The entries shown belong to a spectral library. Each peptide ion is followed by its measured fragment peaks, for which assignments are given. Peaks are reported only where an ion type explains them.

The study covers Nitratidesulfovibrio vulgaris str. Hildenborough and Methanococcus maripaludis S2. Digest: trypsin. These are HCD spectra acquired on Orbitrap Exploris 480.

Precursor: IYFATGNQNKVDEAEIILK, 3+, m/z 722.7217
120.0810 <36%> (Imm-F)
129.1025 <60%> (y1-H2O)
130.0865 <8%> (y1-NH3)
136.0759 <74%> (Imm-Y)
147.1131 <23%> (y1)
249.1603 <100%> (a2)
260.1977 <31%> (y2)
277.1550 <50%> (b2)
373.2812 <13%> (y3)
424.2248 <12%> (b3)
785.9274 <19%> (y14 2+)
836.4522 <38%> (y15 2+)
871.9705 <39%> (y16 2+)
930.5109 <19%> (y8)
936.9987 <16%> (y17-NH3 2+)
945.5043 <79%> (y17 2+)
1027.0404 <19%> (y18 2+)
1029.5830 <15%> (y9)
Confidence: confident, 99%

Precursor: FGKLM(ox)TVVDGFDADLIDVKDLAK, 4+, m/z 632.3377
120.0810 <100%> (Imm-F)
129.1025 <25%> (y1-H2O)
147.1128 <15%> (y1)
177.1025 <11%> (a2)
215.1025 <10%> (int VD)
218.1504 <11%> (y2)
302.0992 <14%> (int DAD)
320.1248 <17%> (int DGF)
331.2353 <10%> (y3)
338.6790 <21%> (b6-H2O 2+)
347.6839 <18%> (b6 2+)
388.2143 <15%> (b7-H2O 2+)
397.2195 <12%> (b7 2+)
435.1508 <15%> (int DGFD)
446.2647 <18%> (y4)
574.3571 <16%> (y5)
593.3146 <15%> (b5)
600.8453 <16%> (y11 2+)
658.3600 <32%> (y12 2+)
673.4277 <19%> (y6)
676.3497 <21%> (b6-H2O)
694.3611 <39%> (b6)
731.8922 <13%> (y13 2+)
760.4062 <29%> (y14 2+)
788.4536 <60%> (y7)
793.4291 <35%> (b7)
817.9198 <55%> (y15 2+)
867.4567 <35%> (y16 2+)
901.5372 <47%> (y8)
1014.6220 <23%> (y9)
1129.6508 <29%> (y10)
1200.6768 <15%> (y11)
1315.7108 <19%> (y12)
Confidence: confident, 99%

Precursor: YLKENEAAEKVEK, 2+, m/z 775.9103
129.1027 <69%> (y1-H2O)
136.0762 <16%> (Imm-Y)
147.1133 <9%> (y1)
242.1879 <5%> (int LK)
249.1607 <33%> (a2)
258.1461 <13%> (y2-H2O)
276.1566 <17%> (y2)
277.1562 <10%> (b2)
375.2253 <13%> (y3)
405.2520 <6%> (b3)
503.3212 <14%> (y4)
534.2945 <18%> (b4)
564.7831 <4%> (y10-H2O 2+)
628.8292 <8%> (y11-H2O 2+)
629.3262 <14%> (b11-H2O 2+)
632.3649 <8%> (y5)
637.8354 <100%> (y11 2+)
648.3400 <5%> (b5)
694.3774 <24%> (y12 2+)
702.8564 <14%> (b12 2+)
766.9049 <19%> (precursor-H2O 2+)
767.3992 <23%> (precursor-NH3 2+)
903.4825 <10%> (y8)
919.4578 <5%> (b8)
999.5157 <7%> (y9-H2O)
1017.5251 <33%> (y9)
1048.5009 <9%> (b9)
1128.5579 <13%> (y10-H2O)
1146.5682 <56%> (y10)
1176.5918 <7%> (b10)
1257.6501 <7%> (b11-H2O)
1274.6644 <28%> (y11)
1404.6989 <6%> (b12)
Confidence: confident, 99%

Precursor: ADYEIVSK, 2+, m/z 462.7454
129.1028 <9%> (y1-H2O)
136.0762 <100%> (Imm-Y)
147.1138 <7%> (y1)
159.0771 <19%> (a2)
187.0719 <17%> (b2)
234.1462 <21%> (y2)
265.1193 <6%> (int YE-CO)
293.1136 <14%> (int YE)
333.2147 <16%> (y3)
369.7089 <4%> (y6 2+)
406.1976 <9%> (int YEI)
408.1406 <8%> (int DYE)
446.2986 <19%> (y4)
557.3350 <5%> (y5-H2O)
575.3433 <20%> (y5)
738.4070 <33%> (y6)
853.4359 <15%> (y7)
Confidence: fairly confident, 90%

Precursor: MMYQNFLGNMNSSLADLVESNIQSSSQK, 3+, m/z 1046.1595
120.0814 <16%> (Imm-F)
129.1028 <24%> (y1-H2O)
136.0763 <13%> (Imm-Y)
147.1137 <12%> (y1)
201.1251 <15%> (int SL)
229.1190 <13%> (int DL)
263.0898 <13%> (b2)
300.1563 <16%> (int LAD)
362.2055 <18%> (y3)
449.2377 <22%> (y4)
536.2706 <51%> (y5)
647.3021 <14%> (y6-NH3)
664.3292 <42%> (y6)
668.2554 <13%> (b5)
777.4193 <21%> (y7)
815.3228 <28%> (b6)
891.4639 <27%> (y8)
911.3765 <14%> (b7-NH3)
928.4108 <21%> (b7)
978.4915 <67%> (y9)
1089.5214 <13%> (y10-H2O)
1090.5127 <14%> (y10-NH3)
1099.4753 <11%> (b9)
1107.5339 <100%> (y10)
1206.6024 <60%> (y11)
1230.5159 <14%> (b10)
1434.7130 <22%> (y13)
1505.7568 <18%> (y14)
Confidence: confident, 99%